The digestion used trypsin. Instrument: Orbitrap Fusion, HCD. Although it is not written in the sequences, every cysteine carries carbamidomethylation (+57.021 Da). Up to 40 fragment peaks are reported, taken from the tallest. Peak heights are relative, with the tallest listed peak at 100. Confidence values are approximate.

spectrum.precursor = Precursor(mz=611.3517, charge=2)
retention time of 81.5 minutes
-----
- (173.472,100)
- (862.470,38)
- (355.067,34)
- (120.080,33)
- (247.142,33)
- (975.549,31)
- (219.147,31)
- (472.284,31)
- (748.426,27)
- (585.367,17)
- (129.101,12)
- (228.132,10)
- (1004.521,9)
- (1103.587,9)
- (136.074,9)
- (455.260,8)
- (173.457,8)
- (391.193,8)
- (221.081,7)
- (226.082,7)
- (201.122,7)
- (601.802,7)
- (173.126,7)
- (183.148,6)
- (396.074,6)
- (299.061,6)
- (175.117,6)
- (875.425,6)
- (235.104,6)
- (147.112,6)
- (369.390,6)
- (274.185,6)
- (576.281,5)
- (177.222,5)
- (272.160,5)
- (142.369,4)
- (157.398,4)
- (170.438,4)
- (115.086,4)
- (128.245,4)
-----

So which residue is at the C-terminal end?
The residue is arginine (R).

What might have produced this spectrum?
1. VFLNYLPSIR - very strong

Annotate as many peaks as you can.
120.08 [imm(F)] | 136.07 [imm(Y)] | 173.13 [internal SI-CO] | 175.12 [y1] | 201.12 [internal SI] | 219.15 [a2] | 228.13 [internal LN] | 247.14 [b2] | 391.19 [internal LNY] | 455.26 [y4-NH3] | 472.28 [y4] | 585.37 [y5] | 748.43 [y6] | 862.47 [y7] | 975.55 [y8]

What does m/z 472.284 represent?
m/z 472.284 corresponds to y4, i.e. the last 4 residues (PSIR), charge 1+.

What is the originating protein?
Guanine nucleotide-binding protein subunit alpha-13 (H4Q32_016583, A0ABQ8M8B8), residues 140 to 149 (shared; other genes: 1).

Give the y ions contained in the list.
y1, y4, y5, y6, y7 and y8.

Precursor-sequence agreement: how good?
Expected m/z 611.3531; deviation -2.4 ppm.